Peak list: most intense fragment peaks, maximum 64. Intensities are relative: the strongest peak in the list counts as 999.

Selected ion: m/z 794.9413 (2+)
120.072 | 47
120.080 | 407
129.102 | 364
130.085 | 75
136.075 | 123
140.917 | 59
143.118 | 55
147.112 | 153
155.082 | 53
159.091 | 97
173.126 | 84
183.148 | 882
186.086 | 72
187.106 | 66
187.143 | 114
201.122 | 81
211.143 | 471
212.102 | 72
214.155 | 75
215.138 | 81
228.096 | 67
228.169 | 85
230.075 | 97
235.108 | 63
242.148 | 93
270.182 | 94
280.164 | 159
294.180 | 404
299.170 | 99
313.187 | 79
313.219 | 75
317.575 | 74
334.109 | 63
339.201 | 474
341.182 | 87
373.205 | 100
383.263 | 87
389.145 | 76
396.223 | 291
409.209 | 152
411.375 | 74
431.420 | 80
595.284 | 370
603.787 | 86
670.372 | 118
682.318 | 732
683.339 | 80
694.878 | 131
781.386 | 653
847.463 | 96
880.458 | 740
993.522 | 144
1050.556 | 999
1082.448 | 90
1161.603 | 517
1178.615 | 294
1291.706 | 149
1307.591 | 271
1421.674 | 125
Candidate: LSPLQGIVVSWDFK
Est. probability: 99%
Chemical formula: C76H117N17O20
Monoisotopic mass: 1587.8661 Da
Error: +1.2 ppm
Intensity explained: 73%
From protein: SLC3A1 (MEDL_23333, A0A8S3RII7)
Residues: 606-619
Organism: Mytilus edulis
Order not shown by the fragments: L1-S2, G6-I7
Assigned peaks:
120.072 | 47 (none)
120.080 | 407 (immonium F)
129.102 | 364 (y1-H2O)
130.085 | 75 (y1-NH3)
136.075 | 123 (none)
140.917 | 59 (none)
143.118 | 55 (none)
147.112 | 153 (y1)
155.082 | 53 (none)
159.091 | 97 (immonium W)
173.126 | 84 (a2)
183.148 | 882 (internal PL-CO)
186.086 | 72 (internal QG)
187.106 | 66 (internal VS)
187.143 | 114 (none)
201.122 | 81 (b2)
211.143 | 471 (internal PL)
212.102 | 72 (none)
214.155 | 75 (internal LQ-CO)
215.138 | 81 (none)
228.096 | 67 (none)
228.169 | 85 (none)
230.075 | 97 (none)
235.108 | 63 (none)
242.148 | 93 (internal LQ)
270.182 | 94 (a3)
280.164 | 159 (b3-H2O)
294.180 | 404 (y2)
299.170 | 99 (internal LQG)
313.187 | 79 (none)
313.219 | 75 (none)
317.575 | 74 (none)
334.109 | 63 (none)
339.201 | 474 (internal PLQ)
341.182 | 87 (none)
373.205 | 100 (none)
383.263 | 87 (none)
389.145 | 76 (internal SWD)
396.223 | 291 (internal PLQG)
409.209 | 152 (y3)
411.375 | 74 (none)
431.420 | 80 (none)
595.284 | 370 (y4)
603.787 | 86 (none)
670.372 | 118 (none)
682.318 | 732 (y5)
683.339 | 80 (none)
694.878 | 131 (y12²⁺)
781.386 | 653 (y6)
847.463 | 96 (none)
880.458 | 740 (y7)
993.522 | 144 (none)
1050.556 | 999 (y9)
1082.448 | 90 (none)
1161.603 | 517 (none)
1178.615 | 294 (y10)
1291.706 | 149 (y11)
1307.591 | 271 (none)
1421.674 | 125 (none)

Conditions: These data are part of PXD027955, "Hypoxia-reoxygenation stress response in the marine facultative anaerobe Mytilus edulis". The sample originates from Mytilus edulis. Digestive gland mitochondria; Pro-Q Diamond phosphoprotein enrichment; short SDS-PAGE, in-gel reduction, alkylation, trypsin digestion, StageTip cleanup; nano-LC reversed phase ESI-MS/MS on Q Exactive Plus, label-free. Recorded for this sample: material: digestive gland mitochondria; extract: phosphoprotein enrichment; treatment: normoxic control. The protease here was trypsin.